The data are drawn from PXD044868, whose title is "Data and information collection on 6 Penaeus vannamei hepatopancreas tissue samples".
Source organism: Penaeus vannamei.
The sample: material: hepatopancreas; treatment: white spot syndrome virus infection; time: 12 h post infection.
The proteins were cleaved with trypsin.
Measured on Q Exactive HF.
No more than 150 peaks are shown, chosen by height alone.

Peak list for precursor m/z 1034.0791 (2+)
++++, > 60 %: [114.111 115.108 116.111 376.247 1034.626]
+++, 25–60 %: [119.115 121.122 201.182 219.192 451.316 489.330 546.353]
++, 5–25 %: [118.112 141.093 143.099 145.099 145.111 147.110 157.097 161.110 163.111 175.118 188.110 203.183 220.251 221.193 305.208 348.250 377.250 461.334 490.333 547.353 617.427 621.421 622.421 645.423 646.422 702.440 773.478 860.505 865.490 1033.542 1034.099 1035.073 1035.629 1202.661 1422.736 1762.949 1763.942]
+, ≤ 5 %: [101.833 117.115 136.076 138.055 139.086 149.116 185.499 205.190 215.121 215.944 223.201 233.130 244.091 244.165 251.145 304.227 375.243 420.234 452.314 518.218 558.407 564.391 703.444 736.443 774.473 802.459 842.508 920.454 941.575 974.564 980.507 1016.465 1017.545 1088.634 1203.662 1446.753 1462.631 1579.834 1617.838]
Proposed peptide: (itraq8)-ALGVGASVQDEDGLK(itraq8), confident
Elemental formula: C75[13C]14H151N23[15N]2O30
Precursor mass error: -1.6 ppm
Matched intensity: 58%
Backbone bonds with an ion: 13 of 14
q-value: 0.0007
Precursor neutral mass: 2066.144 Da
Cleavage: one end was not made by the enzyme
Residues whose order the peaks leave open: V8-Q9
Marked peaks: tag reporter at 114.111 | tag reporter at 115.108 | tag reporter at 116.111 | tag reporter at 117.115 | tag reporter at 118.112 | tag reporter at 119.115 | tag reporter at 121.122 | int. GV at 157.097 | int. QD at 244.091 | intact tag at 305.208 | a1 at 348.250 | b1 at 376.247 | b1 iso1 at 377.250 | y1 at 451.316 | a2 at 461.334 | b2 at 489.330 | b2 iso1 at 490.333 | b3 at 546.353 | b3 iso1 at 547.353 | y2 at 564.391 | a4 at 617.427 | y3 at 621.421 | y3 iso1 at 622.421 | b4 at 645.423 | b4 iso1 at 646.422 | b5 at 702.440 | b5 iso1 at 703.444 | y4 at 736.443 | b6 at 773.478 | b7-H2O at 842.508 | b7 at 860.505 | y5 at 865.490 | b8-H2O at 941.575 | y6 at 980.507 | b10 at 1202.661 | b10 iso1 at 1203.662 | y11 at 1422.736